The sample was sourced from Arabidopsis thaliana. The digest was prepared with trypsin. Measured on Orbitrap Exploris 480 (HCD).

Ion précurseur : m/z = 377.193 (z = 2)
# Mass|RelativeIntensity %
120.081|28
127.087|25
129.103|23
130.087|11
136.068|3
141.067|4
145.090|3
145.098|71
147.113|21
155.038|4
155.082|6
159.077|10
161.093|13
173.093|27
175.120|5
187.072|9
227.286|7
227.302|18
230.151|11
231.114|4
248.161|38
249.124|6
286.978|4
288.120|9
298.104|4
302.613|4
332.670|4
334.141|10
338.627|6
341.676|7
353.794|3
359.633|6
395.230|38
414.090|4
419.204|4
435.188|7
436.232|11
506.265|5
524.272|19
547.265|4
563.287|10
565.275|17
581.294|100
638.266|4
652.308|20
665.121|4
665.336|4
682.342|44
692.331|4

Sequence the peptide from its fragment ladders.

Precursor m/z 377.193, charge 2+, neutral mass 752.371 Da.

Take water plus a proton (19.018) as the start and read the y series from the C-terminus:
y1 147.113: +128.095 = K
y2 248.161: +101.048 = T
y3 395.230: +147.069 = F
y4 524.272: +129.042 = E
y5 581.294: +57.022 = G
y6 682.342: +101.048 = T
From the last y ion to the intact peptide (MH+): 71.04 = A

The peptide in the match is ATGEFTK, at 752.370 Da by calculation.

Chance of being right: 99%
Interpreted peaks: {"147.11": "y1", "248.16": "y2", "395.23": "y3", "524.27": "y4", "581.29": "y5", "682.34": "y6", "341.68": "y6^2", "173.09": "b2", "129.10": "y1-H2O", "130.09": "y1-NH3", "230.15": "y2-H2O", "506.27": "y4-H2O", "563.29": "y5-H2O", "332.67": "y6-H2O^2", "155.08": "b2-H2O", "145.10": "a2", "141.07": "int(TG-H2O)", "159.08": "int(TG)", "187.07": "int(GE)", "231.11": "int(FT-H2O)", "249.12": "int(FT)", "288.12": "int(TGE)", "334.14": "int(GEF)", "435.19": "int(TGEF)", "120.08": "imm. F"}